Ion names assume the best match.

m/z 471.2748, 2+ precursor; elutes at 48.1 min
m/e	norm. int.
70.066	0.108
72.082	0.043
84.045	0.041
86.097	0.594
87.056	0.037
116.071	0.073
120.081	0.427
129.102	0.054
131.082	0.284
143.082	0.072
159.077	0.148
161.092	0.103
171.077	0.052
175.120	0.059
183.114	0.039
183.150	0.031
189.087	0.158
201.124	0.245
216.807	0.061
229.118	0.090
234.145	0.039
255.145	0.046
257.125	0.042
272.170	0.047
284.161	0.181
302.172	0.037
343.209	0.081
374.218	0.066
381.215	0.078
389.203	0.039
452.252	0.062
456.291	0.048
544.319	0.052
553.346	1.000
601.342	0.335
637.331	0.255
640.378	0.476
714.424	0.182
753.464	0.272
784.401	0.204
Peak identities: y1 +R at 175.120 | y2 +P at 272.170 | y3 +A at 343.209 | y4 +I at 456.291 | y5 +P at 553.346 | y6 +S at 640.378 | y7 +L at 753.464 | b2 +ST at 189.087 | b3 +L at 302.172 | b4 +S at 389.203 | y2-NH3 at 255.145 | b2-H2O at 171.077 | b3-H2O at 284.161 | a2 at 161.092 | internal LS-H2O at 183.114 | internal LS at 201.124 | P immonium at 70.066 | L/I immonium at 86.097
First choice: STLSPIAPR (0.99)
PTMs: none | Calculated mass: 940.5342 Da | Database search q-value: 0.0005 | Organism: Homo sapiens | Residues the ladder does not order: S1-T2
Probably mixed in: SAFGQAFSK/2 at m/z 471.74, with b2 at 159.077 | y2 at 234.145 | y3 at 381.215 | y4 at 452.252 | y6 at 637.331 | y7 at 784.401

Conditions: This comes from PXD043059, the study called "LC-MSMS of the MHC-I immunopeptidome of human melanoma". The sample comes from Homo sapiens. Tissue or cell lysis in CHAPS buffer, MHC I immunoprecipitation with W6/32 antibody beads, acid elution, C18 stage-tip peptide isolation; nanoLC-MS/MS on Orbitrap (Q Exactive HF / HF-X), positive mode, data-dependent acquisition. Sample details: extract: MHC class I immunoprecipitated peptides. Digestion enzyme: none used.